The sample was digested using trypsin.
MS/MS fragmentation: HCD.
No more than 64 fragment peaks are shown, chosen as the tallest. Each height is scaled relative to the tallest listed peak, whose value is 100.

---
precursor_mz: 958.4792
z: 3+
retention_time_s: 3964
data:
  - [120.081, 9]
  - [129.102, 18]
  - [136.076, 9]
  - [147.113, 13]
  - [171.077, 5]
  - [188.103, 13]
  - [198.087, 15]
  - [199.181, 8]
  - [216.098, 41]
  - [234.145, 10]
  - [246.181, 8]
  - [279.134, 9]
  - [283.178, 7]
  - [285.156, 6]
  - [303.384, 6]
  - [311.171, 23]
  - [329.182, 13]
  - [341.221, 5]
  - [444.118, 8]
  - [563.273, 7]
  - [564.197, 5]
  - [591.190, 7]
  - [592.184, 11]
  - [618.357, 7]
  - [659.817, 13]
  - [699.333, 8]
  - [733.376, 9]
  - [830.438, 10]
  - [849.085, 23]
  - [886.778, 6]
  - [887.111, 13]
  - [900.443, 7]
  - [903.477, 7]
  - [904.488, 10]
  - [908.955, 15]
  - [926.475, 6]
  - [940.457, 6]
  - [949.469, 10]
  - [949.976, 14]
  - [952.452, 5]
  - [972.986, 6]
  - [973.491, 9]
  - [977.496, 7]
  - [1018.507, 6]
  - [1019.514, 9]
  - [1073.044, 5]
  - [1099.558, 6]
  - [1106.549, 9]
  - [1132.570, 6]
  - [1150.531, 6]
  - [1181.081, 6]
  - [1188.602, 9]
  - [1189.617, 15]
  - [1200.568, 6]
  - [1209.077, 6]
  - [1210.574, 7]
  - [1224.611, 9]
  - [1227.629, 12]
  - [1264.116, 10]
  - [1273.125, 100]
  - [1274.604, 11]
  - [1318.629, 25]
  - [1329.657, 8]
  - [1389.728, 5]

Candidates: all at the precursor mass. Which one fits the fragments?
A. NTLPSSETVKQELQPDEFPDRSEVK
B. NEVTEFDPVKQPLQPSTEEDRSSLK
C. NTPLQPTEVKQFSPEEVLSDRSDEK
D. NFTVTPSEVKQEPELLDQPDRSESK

It is A, NTLPSSETVKQELQPDEFPDRSEVK. Number of matched b and y ions: 15 for A, 2 for B, 6 for C and 4 for D.

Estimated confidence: 99%
Fragment annotation: y1 (147.113); y2 (246.181); y5 (618.357); y7 (830.438); y8 (977.496); y9 (1106.549); y11 (1318.629); y11++ (659.817); y16++ (972.986); y18++ (1073.044); y20++ (1181.081); y22++ (1273.125); y22+++ (849.085); y23++ (1329.657); y23+++ (886.778); b2 (216.098); b3 (329.182); y1-H2O (129.102); y22-H2O++ (1264.116); b2-H2O (198.087); b3-H2O (311.171); b17-NH3++ (940.457); a2 (188.103); imm F (120.081); y23+++ 13C (887.111); y16++ 13C (973.491)